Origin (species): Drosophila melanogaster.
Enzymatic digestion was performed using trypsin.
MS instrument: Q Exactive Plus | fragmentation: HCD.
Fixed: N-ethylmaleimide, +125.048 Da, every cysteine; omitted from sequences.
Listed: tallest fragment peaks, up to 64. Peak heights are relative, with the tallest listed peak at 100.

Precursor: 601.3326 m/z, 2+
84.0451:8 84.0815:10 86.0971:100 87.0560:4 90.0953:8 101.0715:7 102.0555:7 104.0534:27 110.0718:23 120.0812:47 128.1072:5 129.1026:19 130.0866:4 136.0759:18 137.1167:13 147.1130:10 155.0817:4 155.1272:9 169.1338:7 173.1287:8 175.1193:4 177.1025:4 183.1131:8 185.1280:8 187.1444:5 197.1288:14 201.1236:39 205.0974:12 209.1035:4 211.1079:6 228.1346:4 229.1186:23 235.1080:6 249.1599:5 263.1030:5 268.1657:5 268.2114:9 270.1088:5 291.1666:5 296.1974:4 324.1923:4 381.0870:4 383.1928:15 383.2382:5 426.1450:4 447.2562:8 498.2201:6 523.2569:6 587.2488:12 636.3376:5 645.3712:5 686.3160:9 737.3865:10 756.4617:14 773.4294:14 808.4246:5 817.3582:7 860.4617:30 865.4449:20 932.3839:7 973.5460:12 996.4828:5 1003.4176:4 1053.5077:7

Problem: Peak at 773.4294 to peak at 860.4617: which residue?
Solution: The residue matching the gap of 87.0323 is serine (S), residue mass 87.0320.

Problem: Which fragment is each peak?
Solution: 155.1272 is y1, 268.2114 is y2, 383.2382 is y3, 645.3712 is y5, 773.4294 is y7, 860.4617 is y8, 973.5460 is y9, 229.1186 is b2, 137.1167 is y1-H2O, 211.1079 is b2-H2O, 324.1923 is b3-H2O, 102.0555 is a1, 201.1236 is a2, 84.0451 is imm(E-H2O), 86.0971 is imm(L/I), 136.0759 is imm(Y)

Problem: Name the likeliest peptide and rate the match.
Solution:
1. EVISGAYVDLK[+8.0142] (almost certain)

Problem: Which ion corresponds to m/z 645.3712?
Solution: m/z 645.3712 represents y5, namely the last 5 residues (YVDLK), charge 1+.

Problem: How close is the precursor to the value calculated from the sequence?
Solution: +2.1 ppm, based on a calculated m/z of 601.3314.